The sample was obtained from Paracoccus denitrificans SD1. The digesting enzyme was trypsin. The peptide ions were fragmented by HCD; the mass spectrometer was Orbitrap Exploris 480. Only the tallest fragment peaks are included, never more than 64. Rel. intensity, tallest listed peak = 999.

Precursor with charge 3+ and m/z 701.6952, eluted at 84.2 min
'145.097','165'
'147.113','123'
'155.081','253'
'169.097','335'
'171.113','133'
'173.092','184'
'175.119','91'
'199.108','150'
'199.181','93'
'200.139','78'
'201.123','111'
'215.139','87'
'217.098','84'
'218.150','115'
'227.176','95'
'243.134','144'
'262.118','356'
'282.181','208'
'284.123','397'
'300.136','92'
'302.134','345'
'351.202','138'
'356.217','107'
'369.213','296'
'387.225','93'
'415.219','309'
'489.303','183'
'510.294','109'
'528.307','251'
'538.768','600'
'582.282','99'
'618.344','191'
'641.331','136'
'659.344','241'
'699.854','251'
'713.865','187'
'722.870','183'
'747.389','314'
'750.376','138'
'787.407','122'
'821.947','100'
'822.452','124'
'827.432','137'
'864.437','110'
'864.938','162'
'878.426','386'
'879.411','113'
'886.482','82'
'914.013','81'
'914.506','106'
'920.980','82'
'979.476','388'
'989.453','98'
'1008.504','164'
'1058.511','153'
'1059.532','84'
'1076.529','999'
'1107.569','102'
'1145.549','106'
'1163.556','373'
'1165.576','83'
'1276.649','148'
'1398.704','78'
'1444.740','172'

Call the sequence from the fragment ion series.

Precursor m/z 701.6952 at 3+ works out to 2102.064 Da neutral mass.

y ladder, read from the C-terminal end, beginning with water plus a proton (19.018):
y1 147.113: +128.095 = K
y2 218.150: +71.037 = A
y? 489.303: +271.153 = residues not identified by this step
y? 618.344: +129.041 = E
y? 747.389: +129.045 = E
y? 878.426: +131.037 = M
y? 979.476: +101.050 = T
y? 1076.529: +97.053 = P
y? 1163.556: +87.027 = S
y? 1276.649: +113.093 = L/I
y? 1444.740: +168.091 = possibly A + P
The gap from the last y ion to the whole peptide (MH+) is 658.33, which corresponds to residues not identified by this step

b-ion series, N-terminus onward, starting at 1.007 (a proton):
b2 173.092: +172.085 = possibly A + T
b3 302.134: +129.042 = E
b4 415.219: +113.085 = L/I
b5 528.307: +113.088 = L/I
b6 659.344: +131.037 = M
b8 827.432: +168.088 = possibly A + P

Together the steps give [172.085 Da]ELLM[168.088 Da]LSPTMEE[271.153 Da]AK, with each open stretch written as its mass. L is written for L/I.

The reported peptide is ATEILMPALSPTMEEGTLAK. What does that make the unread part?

172.085 = AT (calculated 172.085)
168.088 = PA (calculated 168.090)
271.153 = GTL (calculated 271.153)
Calculated mass 2102.064 Da; observed 2102.064 Da.

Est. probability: 99%
Fragment annotation: 145.097 a2, 147.113 y1, 155.081 b2-18, 169.097 int(PA), 171.113 int(PT-28), 173.092 b2, 199.108 int(PT), 199.181 int(IL-28), 200.139 y2-18, 201.123 y2-17, 215.139 int(TL), 218.150 y2, 227.176 int(IL), 243.134 int(EI), 282.181 int(PAL), 284.123 b3-18, 300.136 int(MPA), 302.134 b3, 356.217 int(EIL), 369.213 int(PALS), 387.225 a4, 415.219 b4, 489.303 y5, 510.294 b5-18, 528.307 b5, 538.768 y10^2, 582.282 y11^2, 618.344 y6, 641.331 b6-18, 659.344 b6, 713.865 y14-18^2, 722.870 y14^2, 747.389 y7, 827.432 b8, 878.426 y8, 979.476 y9, 1058.511 y10-18, 1076.529 y10, 1145.549 y11-18, 1163.556 y11, 1276.649 y12, 1444.740 y14